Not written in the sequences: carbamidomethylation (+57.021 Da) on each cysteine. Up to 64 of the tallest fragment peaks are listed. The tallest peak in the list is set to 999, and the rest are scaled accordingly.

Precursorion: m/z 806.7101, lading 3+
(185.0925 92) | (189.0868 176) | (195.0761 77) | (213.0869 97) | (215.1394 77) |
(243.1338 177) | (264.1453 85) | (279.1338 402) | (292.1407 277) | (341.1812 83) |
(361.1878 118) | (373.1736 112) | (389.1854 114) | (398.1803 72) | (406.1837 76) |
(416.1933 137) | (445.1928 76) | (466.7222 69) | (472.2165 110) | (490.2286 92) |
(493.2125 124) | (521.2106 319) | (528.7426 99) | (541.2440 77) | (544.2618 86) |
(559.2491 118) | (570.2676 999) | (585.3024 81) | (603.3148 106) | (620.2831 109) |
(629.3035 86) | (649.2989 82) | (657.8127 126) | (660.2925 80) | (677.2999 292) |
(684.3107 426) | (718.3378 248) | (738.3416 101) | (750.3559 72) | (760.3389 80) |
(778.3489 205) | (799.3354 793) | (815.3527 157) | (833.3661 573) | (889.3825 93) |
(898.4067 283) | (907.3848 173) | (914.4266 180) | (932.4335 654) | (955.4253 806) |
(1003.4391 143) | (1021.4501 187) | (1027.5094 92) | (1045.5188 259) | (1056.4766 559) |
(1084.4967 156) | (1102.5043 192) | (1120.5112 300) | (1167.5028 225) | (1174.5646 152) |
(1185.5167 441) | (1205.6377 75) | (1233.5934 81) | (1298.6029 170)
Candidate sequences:
#1 STPSGFTLDDVIQ(+0.98)TGVDNPGHPY [near certain, 99%]
Modified residues: deamidation on Q13; Chemical formula: C106H156N26O39; Calculated mass: 2417.1023 Da; Bond coverage: 13 of 22; Source protein: Creatine kinase B-type (CKB, P12277); Taxon: Homo sapiens; Residues whose order the peaks leave open: S1-T2, P3-S4, G5-D10, P19-G20, P22-Y23
Ion assignments:
570.2676: y_5
955.4253: y_9
799.3354: y_7
1056.4766: y_10
1185.5167: y_11
684.3107: y_6
279.1338: y_2
1120.5112: b_11
898.4067: y_8
292.1407: int PGH
1167.5028: y_11-18
1102.5043: b_11-18
1021.4501: b_10
243.1338: int IQ(+0.98)
189.0868: b_2
1298.6029: y_12
1003.4391: b_10-18
416.1933: y_3
559.2491: b_6-18
389.1854: int PSGF
373.1736: b_4
603.3148: int PSGFTL
528.7426: y_10(2+)
490.2286: int PSGFT
185.0925: int PS
1233.5934: b_12
660.2925: b_7-18
215.1394: int TL
445.1928: int TLDD
406.1837: int NPGH
398.1803: y_3-18

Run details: The sample was prepared from Homo sapiens. Sample conditions: run type: fraction series; material: cell lysate tryptic digest; method: 2D SCX-RP UHPLC-MS/MS, long gradients; fraction: SCX 10 mM salt step. Note that fragmentation was by HCD.